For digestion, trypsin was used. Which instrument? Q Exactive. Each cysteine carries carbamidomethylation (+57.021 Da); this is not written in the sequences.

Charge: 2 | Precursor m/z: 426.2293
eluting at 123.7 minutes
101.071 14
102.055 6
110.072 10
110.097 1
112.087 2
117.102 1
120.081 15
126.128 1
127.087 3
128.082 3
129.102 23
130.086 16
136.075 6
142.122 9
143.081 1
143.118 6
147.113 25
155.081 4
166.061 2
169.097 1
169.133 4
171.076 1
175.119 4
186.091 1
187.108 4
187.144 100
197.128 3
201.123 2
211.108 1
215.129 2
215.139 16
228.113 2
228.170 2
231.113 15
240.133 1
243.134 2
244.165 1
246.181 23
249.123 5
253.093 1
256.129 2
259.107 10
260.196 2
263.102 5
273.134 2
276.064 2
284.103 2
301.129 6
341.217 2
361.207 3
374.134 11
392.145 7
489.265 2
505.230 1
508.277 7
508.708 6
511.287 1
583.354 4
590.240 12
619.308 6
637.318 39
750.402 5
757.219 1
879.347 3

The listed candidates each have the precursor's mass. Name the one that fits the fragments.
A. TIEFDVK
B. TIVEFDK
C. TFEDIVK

Option A: TIEFDVK.

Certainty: 99%
Fragment annotation:
immonium E 102.055
immonium F 120.081
y1-H2O 129.102
y1-NH3 130.086
y1 147.113
a2 187.144
b2-H2O 197.128
b2 215.139
y2-H2O 228.170
internal IE 243.134
y2 246.181
internal FD 263.102
y3 361.207
internal EFD-H2O 374.134
internal EFD 392.145
internal IEFD 505.230
y4 508.277
y5-H2O 619.308
y5 637.318
y6 750.402